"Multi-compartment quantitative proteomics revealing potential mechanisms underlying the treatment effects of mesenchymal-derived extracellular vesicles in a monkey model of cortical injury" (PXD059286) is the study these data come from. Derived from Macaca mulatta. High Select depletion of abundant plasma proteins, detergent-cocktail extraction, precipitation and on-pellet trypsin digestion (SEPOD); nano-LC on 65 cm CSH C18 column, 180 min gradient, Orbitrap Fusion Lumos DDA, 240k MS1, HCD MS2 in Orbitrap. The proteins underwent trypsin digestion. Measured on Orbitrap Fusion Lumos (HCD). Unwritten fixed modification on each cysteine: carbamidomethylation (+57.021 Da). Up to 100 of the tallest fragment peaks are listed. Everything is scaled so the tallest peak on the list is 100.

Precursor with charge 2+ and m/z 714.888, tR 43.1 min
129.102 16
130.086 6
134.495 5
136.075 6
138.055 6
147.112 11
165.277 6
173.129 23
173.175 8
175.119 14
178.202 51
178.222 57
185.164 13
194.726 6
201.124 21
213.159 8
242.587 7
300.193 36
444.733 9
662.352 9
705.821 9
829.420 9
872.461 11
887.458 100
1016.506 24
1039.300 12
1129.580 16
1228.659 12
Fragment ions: 147.112 -> y1 +K, 662.352 -> y6, 887.458 -> y8 +PQ, 1016.506 -> y9 +E, 1129.580 -> y10 +L, 1228.659 -> y11 +V, 201.124 -> b2 +SI, 300.193 -> b3 +V, 129.102 -> y1-H2O, 130.086 -> y1-NH3, 173.129 -> a2, 185.164 -> internal-IV-CO, 213.159 -> internal-IV
Top hit: SIVLEPQGQTQTK
Conf.: 0.99
Formula: C61H105N17O22; Theoretical neutral mass: 1427.7620 Da; Matched intensity: 57%; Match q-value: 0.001; Measured neutral mass: 1427.761 Da; Stretches of unproven order: S1-I2, P6-Q7, G8-T12